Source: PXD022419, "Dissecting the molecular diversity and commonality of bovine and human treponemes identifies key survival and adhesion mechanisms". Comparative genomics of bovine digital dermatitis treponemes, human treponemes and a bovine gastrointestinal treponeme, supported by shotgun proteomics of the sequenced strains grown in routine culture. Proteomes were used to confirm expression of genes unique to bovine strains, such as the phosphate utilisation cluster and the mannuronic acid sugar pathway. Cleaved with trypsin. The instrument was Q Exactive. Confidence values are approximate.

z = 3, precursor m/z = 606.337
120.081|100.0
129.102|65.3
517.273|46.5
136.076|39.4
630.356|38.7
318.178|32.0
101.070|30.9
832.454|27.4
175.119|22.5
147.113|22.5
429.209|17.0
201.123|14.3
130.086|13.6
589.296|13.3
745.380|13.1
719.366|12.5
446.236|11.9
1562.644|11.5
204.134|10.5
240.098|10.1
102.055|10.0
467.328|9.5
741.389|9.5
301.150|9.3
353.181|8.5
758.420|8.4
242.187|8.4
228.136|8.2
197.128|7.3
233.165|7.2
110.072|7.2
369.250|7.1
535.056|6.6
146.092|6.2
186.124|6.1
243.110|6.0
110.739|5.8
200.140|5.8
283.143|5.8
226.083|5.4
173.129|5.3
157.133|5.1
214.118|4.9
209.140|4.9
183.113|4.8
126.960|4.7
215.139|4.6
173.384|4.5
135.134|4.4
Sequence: LKENFSLVQQLAQNGK
ID confidence: 0.99
Chemical formula: C80H133N23O25; Calculated mass: 1815.9843 Da; Backbone bonds with an ion: 10 of 15; Order taken from the database: L1-K2, E3-S6, V8-Q9
Interpreted peaks:
120.081|100.0 "immonium F"
129.102|65.3 "y1-H2O"
517.273|46.5 "y5"
136.076|39.4 "unknown"
630.356|38.7 "y6"
318.178|32.0 "y3"
101.070|30.9 "immonium Q"
832.454|27.4 "b7"
175.119|22.5 "unknown"
147.113|22.5 "y1"
429.209|17.0 "y4-NH3"
201.123|14.3 "internal SL"
130.086|13.6 "y1-NH3"
589.296|13.3 "unknown"
745.380|13.1 "unknown"
719.366|12.5 "b6"
446.236|11.9 "y4"
1562.644|11.5 "unknown"
204.134|10.5 "y2"
240.098|10.1 "unknown"
102.055|10.0 "immonium E"
467.328|9.5 "unknown"
741.389|9.5 "y7-NH3"
301.150|9.3 "y3-NH3"
353.181|8.5 "unknown"
758.420|8.4 "y7"
242.187|8.4 "b2"
228.136|8.2 "internal VQ"
197.128|7.3 "unknown"
233.165|7.2 "unknown"
110.072|7.2 "unknown"
369.250|7.1 "unknown"
535.056|6.6 "unknown"
146.092|6.2 "unknown"
186.124|6.1 "y2-H2O"
243.110|6.0 "internal QN"
110.739|5.8 "unknown"
200.140|5.8 "internal VQ-CO"
283.143|5.8 "unknown"
226.083|5.4 "unknown"
173.129|5.3 "internal SL-CO"
157.133|5.1 "unknown"
214.118|4.9 "unknown"
209.140|4.9 "unknown"
183.113|4.8 "internal SL-H2O"
126.960|4.7 "unknown"
215.139|4.6 "unknown"
173.384|4.5 "unknown"
135.134|4.4 "unknown"